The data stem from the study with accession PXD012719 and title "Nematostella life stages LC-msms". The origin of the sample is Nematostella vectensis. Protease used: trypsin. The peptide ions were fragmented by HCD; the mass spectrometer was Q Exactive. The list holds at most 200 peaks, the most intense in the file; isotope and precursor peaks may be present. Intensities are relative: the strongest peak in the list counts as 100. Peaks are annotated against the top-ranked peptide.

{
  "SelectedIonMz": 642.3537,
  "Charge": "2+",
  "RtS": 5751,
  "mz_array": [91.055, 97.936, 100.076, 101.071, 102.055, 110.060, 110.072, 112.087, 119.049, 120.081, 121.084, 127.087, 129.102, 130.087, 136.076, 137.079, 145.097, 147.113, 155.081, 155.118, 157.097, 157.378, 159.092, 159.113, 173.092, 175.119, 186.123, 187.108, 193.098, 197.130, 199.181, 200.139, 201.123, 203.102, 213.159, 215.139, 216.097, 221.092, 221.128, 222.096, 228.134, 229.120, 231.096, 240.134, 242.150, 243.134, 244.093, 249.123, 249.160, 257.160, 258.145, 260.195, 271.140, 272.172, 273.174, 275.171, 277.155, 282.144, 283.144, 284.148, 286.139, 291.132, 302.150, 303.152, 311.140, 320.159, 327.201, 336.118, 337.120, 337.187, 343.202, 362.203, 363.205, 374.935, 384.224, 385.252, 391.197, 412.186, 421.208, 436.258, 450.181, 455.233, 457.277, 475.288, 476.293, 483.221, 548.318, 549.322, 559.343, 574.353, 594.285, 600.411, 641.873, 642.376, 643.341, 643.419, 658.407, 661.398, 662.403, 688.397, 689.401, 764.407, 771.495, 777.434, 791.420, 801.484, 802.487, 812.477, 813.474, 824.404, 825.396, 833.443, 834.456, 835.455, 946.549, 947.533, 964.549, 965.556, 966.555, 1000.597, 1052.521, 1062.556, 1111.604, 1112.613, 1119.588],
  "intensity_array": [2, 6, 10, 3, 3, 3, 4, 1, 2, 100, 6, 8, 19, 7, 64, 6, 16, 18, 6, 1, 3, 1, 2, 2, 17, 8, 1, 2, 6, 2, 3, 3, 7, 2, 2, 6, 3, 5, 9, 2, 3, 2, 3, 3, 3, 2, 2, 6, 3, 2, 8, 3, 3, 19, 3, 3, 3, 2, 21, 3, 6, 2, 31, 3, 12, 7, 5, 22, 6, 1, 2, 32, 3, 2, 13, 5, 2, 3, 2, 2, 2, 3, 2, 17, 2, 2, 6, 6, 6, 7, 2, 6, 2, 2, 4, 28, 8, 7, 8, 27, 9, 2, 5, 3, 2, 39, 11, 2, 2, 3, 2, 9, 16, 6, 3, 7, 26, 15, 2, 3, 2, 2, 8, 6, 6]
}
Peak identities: y1 +K = 147.113, y2 +Q = 275.171, y3 +S = 362.203, y4 +L = 475.288, y5 +V = 574.353, y6 +N = 688.397, y7 +L = 801.484, y8 +Y = 964.549, y9 +F = 1111.604, b2 +AT = 173.092, b3 +F = 320.159, b4 +Y = 483.221, y1-H2O = 129.102, y1-NH3 = 130.087, y2-H2O = 257.160, y2-NH3 = 258.145, y4-H2O = 457.277, y8-H2O = 946.549, y8-NH3 = 947.533, b2-H2O = 155.081, b3-H2O = 302.150, b7-H2O = 791.420, b10-H2O = 1119.588, a2 = 145.097, int. LN-CO = 200.139, int. LS = 201.123, int. VL = 213.159, int. SQ = 216.097, int. TF-CO = 221.128, int. LN = 228.134, int. TF = 249.123, int. YL-CO = 249.160, int. YL = 277.155, int. FY-CO = 283.144, int. FY = 311.140, int. LNV = 327.201, int. YLN = 391.197, int. TFY = 412.186, imm. Q = 101.071, imm. F = 120.081, imm. Y = 136.076, imm. F 13C = 121.084, imm. Y 13C = 137.079, int. FY-CO 13C = 284.148, b3-H2O 13C = 303.152, y3 13C = 363.205, y4 13C = 476.293, y6 13C = 689.401, y7 13C = 802.487, y8 13C = 965.556, y8 13C2 = 966.555, y9 13C = 1112.613
Ranking:
#1 ATFYLNVLSQK (firm)
Elemental formula: C60H94N14O17 | Calculated mass: 1282.6921 Da | Precursor mass error: +0.6 ppm | Intensity explained: 65% | Bond coverage: 9 of 10 | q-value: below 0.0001 | From protein: Coatomer subunit gamma (NEMVEDRAFT_v1g186367, A7S6Q5) | Taxon: Nematostella vectensis | Neutral mass: 1282.693 Da | Residues whose order the peaks leave open: A1-T2